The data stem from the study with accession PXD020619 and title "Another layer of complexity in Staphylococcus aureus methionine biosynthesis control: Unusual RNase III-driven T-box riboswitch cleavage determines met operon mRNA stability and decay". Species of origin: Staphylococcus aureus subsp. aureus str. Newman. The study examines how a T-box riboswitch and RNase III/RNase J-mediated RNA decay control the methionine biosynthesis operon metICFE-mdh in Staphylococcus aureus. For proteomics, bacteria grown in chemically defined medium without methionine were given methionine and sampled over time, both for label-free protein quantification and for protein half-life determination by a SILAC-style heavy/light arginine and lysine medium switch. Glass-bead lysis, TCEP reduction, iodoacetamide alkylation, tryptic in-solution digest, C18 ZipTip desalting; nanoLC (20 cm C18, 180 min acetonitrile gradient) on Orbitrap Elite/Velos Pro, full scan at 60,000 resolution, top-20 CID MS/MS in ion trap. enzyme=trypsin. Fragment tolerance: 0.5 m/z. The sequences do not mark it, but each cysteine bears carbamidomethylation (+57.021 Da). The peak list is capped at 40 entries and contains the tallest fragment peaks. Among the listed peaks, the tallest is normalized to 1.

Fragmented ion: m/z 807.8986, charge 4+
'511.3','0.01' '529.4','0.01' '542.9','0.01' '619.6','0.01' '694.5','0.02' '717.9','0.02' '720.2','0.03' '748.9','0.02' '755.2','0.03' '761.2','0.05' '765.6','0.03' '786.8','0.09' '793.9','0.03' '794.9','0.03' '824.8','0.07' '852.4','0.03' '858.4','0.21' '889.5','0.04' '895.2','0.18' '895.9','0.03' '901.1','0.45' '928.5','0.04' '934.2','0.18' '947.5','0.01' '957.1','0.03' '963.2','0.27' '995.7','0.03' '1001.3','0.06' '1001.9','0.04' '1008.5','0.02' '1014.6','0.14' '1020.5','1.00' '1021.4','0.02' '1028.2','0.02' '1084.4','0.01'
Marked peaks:
  765.6 b15²⁺
  786.8 y21³⁺
  858.4 y23³⁺
  895.2 y24-H2O³⁺ or y24-NH3³⁺
  901.1 y24³⁺
  928.5 y16²⁺
  934.2 y25³⁺
  963.2 y26³⁺
  1020.5 y28³⁺
Top candidate: GIGDSVQTLNSSVDRVTNSITHNISQNEDK
P(correct): 0.99
PTMs: none
Molecular formula: C131H218N42O53
Calculated monoisotopic mass: 3227.5654 Da
Intensity explained: 74%
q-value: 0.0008
Protein: UPF0478 protein SAV1739 (SAV1739, Q99TC5)
Location: 85-114
Species: Staphylococcus aureus
Neutral mass: 3227.565 Da
Order not fixed by the main ion series: G1-I2, G3-D4, T8-L9, N10-D14, V16-K30